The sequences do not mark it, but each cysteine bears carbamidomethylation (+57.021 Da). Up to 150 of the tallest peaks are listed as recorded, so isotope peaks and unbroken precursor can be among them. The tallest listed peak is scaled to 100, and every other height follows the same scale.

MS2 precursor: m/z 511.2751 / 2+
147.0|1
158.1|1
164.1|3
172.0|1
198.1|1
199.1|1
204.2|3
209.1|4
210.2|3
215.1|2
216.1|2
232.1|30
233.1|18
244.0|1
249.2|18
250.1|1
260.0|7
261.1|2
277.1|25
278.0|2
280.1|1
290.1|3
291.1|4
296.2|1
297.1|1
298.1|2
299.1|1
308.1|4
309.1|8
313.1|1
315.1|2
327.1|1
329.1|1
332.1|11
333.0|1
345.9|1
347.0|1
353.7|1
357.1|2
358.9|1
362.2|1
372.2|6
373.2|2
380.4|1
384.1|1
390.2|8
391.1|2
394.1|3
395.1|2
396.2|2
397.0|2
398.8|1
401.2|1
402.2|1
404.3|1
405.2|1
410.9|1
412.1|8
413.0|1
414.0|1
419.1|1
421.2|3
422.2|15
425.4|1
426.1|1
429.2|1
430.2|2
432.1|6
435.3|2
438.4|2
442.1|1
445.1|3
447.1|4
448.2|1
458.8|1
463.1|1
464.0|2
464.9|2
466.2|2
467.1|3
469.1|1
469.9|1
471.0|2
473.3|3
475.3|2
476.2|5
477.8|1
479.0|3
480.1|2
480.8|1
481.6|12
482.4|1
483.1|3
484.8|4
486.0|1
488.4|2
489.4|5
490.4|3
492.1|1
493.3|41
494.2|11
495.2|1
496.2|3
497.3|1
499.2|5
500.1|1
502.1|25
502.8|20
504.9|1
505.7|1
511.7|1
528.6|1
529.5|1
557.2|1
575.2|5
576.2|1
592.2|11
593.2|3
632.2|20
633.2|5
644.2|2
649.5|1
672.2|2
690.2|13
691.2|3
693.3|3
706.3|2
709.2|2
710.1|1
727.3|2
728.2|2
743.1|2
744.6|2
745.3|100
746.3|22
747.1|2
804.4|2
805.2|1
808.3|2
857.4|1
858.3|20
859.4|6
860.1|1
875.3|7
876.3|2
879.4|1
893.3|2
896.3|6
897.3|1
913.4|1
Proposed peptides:
  (+26)-HIIGQDNAK (likely)
Peak labels:
164.1,b1
249.2,a2
277.1,b2
315.1,y3-17
332.1,y3
372.2,b3-18
373.2,b3-18 M+1
390.2,b3
391.1,b3 M+1
502.1,precursor-18^2+
632.2,y6
633.2,y6 M+1
690.2,b6
691.2,b6 M+1
727.3,y7-18
745.3,y7
746.3,y7 M+1
804.4,b7
805.2,b7 M+1
858.3,y8
859.4,y8 M+1
875.3,b8
876.3,b8 M+1

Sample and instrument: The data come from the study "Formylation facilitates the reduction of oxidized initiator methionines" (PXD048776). Organism: Escherichia coli. The sample: method: C18 nanoLC, Orbitrap Fusion Lumos, positive mode, DDA CID. Digestion was done with trypsin. Peptide fragmentation: CID. Fragment masses are of low resolution, good to about 0.5 m/z.